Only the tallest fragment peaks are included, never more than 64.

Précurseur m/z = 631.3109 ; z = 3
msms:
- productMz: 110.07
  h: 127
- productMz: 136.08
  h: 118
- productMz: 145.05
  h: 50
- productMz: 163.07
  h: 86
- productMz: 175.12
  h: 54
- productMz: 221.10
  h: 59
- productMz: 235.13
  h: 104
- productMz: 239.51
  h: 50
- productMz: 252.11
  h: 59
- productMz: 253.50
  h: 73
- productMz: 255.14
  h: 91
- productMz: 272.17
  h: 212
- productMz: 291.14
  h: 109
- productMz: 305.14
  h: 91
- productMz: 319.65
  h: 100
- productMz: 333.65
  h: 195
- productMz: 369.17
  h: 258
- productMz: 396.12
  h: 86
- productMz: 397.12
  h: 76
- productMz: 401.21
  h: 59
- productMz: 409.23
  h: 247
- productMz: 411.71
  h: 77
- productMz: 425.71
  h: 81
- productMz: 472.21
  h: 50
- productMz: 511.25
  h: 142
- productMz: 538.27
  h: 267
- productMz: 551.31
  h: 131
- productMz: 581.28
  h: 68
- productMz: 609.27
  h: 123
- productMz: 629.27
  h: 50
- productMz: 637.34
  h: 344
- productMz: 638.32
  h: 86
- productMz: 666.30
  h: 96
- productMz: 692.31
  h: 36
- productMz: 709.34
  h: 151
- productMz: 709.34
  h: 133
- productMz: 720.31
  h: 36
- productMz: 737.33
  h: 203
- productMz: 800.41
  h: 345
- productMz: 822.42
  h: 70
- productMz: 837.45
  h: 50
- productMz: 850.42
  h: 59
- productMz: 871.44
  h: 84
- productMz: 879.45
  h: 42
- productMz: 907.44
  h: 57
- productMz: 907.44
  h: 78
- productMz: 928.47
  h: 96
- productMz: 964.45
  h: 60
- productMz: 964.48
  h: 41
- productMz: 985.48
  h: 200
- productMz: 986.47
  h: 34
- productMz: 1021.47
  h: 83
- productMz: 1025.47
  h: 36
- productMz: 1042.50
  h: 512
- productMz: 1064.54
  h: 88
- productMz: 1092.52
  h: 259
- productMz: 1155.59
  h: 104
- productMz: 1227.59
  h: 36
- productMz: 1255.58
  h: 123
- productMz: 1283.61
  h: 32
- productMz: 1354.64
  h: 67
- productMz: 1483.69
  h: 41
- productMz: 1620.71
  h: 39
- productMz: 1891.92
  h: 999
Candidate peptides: {"ADREHGALGGGAYVEHPR": "99%"}
Modified residues: none | Elemental formula: C80H122N28O26 | Precursor error: +1.2 ppm | Matched intensity: 77% | Bond coverage: 14 of 17 | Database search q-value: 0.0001 | Observed mass: 1890.911 Da
What each peak is: 1891.92 -> prec, 1042.50 -> y10, 800.41 -> y6, 637.34 -> y5, 538.27 -> y4, 1092.52 -> b12, 369.17 -> b7^2, 409.23 -> y3, 272.17 -> y2, 737.33 -> b7, 985.48 -> y9, 333.65 -> b6^2, 709.34 -> a7, 511.25 -> b11^2, 110.07 -> H immonium, 1255.58 -> b13, 609.27 -> b5, 136.08 -> Y immonium, 1155.59 -> y11, 666.30 -> b6, 928.47 -> y8, 305.14 -> b5^2, 871.44 -> y7, 1021.47 -> b11, 425.71 -> b8^2, 822.42 -> a8, 581.28 -> a5, 1354.64 -> b14, 964.45 -> b10, 850.42 -> b8, 907.44 -> b9, 175.12 -> y1, 472.21 -> b4, 879.45 -> a9, 1483.69 -> b15, 1227.59 -> a13, 1025.47 -> y10-NH3, 720.31 -> b7-NH3

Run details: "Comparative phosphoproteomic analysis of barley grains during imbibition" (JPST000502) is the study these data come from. Experimental condition: organism: Hordeum vulgare; strain: Golden Promise; material: embryo; extract: phosphopeptide enrichment (HAMMOC, titania). Proteolytic enzyme: trypsin. The mass spectrometer used for acquisition was TripleTOF 5600.